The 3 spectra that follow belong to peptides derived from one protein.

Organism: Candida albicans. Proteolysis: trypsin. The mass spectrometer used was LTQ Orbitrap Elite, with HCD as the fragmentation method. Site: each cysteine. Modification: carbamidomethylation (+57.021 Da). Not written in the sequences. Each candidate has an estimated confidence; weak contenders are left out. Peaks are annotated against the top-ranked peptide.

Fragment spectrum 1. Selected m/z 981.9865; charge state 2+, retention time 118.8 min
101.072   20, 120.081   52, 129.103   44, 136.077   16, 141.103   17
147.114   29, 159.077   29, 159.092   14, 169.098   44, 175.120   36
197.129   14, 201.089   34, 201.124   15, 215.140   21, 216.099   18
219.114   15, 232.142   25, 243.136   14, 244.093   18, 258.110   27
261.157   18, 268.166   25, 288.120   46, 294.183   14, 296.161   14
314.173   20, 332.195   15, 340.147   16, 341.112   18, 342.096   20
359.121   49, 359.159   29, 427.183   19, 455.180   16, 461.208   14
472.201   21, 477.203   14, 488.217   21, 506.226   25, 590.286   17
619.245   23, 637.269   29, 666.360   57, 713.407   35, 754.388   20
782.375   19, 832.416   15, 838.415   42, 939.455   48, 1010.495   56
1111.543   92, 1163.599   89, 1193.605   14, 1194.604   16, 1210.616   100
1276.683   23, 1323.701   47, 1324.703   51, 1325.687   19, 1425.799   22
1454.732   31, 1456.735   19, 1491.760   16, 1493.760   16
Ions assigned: 147.114 is y1, 261.157 is y2, 332.195 is y3, 1163.599 is y10, 1276.683 is y11, 1491.760 is y13, 244.093 is b2, 359.121 is b3, 472.201 is b4, 129.103 is y1-H2O, 341.112 is b3-H2O, 342.096 is b3-NH3, 455.180 is b4-NH3, 782.375 is b7-H2O, 101.072 is a1, 216.099 is a2, 296.161 is internal ELA-H2O, 314.173 is internal ELA, 477.203 is internal PSEY, 590.286 is internal PSEYI, 136.077 is Imm-Y
Best candidate: QDDISQLPSEYIELANK
Posterior probability: 90%
Could also be: none
Looks chimeric with: TGEAFMIVTATGDSTFVGR (2+), giving 159.077 is b2, 175.120 is y1, 232.142 is y2, 288.120 is b3, 359.159 is b4, 506.226 is b5, 637.269 is b6, 666.360 is y6, 939.455 is y9, 1010.495 is y10, 1111.543 is y11, 1210.616 is y12, 1323.701 is y13, 1454.732 is y14

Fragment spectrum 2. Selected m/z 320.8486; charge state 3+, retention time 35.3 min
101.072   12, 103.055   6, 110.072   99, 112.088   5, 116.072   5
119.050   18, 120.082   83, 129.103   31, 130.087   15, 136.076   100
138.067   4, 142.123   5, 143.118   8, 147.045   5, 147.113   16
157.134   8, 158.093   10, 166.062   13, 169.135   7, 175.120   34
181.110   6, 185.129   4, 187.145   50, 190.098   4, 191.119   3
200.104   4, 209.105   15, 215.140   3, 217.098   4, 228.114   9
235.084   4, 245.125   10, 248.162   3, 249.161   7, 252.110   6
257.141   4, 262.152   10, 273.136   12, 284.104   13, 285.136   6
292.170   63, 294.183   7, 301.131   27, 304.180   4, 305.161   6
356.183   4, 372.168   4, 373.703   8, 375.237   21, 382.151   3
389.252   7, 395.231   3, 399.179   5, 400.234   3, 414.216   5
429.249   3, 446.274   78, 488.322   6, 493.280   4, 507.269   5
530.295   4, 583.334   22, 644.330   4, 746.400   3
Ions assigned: 175.120 is y1, 262.152 is y2, 375.237 is y3, 446.274 is y4, 583.334 is y5, 292.170 is y5(2+), 746.400 is y6, 373.703 is y6(2+), 215.140 is b2, 158.093 is y1-NH3, 245.125 is y2-NH3, 429.249 is y4-NH3, 187.145 is a2, 157.134 is internal AL-CO, 181.110 is internal HA-CO, 185.129 is internal AL, 209.105 is internal HA, 273.136 is internal YH-CO, 301.131 is internal YH, 372.168 is internal YHA, 414.216 is internal LYH, 110.072 is Imm-H, 112.088 is Imm-R-NH3, 136.076 is Imm-Y
Best candidate: TLYHALSR
Posterior probability: 99%
Could also be: none

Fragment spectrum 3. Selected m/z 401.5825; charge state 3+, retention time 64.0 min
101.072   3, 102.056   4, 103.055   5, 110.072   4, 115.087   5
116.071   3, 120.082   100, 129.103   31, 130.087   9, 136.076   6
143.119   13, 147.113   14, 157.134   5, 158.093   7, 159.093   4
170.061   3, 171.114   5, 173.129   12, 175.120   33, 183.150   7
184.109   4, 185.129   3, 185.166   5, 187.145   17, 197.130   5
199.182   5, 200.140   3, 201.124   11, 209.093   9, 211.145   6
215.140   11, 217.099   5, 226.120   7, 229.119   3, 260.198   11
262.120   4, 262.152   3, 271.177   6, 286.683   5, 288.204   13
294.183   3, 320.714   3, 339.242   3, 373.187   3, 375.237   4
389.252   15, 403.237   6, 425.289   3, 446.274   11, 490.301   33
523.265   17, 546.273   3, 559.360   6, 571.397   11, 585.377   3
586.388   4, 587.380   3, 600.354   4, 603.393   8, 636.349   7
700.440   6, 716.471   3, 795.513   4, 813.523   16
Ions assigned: 175.120 is y1, 288.204 is y2, 389.252 is y3, 490.301 is y4, 716.471 is y6, 813.523 is y7, 262.120 is b2, 600.354 is b5, 158.093 is y1-NH3, 271.177 is y2-NH3, 585.377 is y5-H2O, 795.513 is y7-H2O, 373.187 is b3-NH3, 183.150 is internal PL-CO, 187.145 is internal LT-CO, 197.130 is internal LT-H2O, 211.145 is internal PL, 215.140 is internal LT, 339.242 is internal KPL, 120.082 is Imm-F
Best candidate: FNKPLLTTLR
Posterior probability: 99%
Could also be: none

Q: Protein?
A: Gvp36p (GVP36, Q5A473).

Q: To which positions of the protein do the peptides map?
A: QDDISQLPSEYIELANK (47-63), TLYHALSR (136-143), FNKPLLTTLR (188-197).

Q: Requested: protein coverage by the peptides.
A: 35 of the 321 residues, or 11%.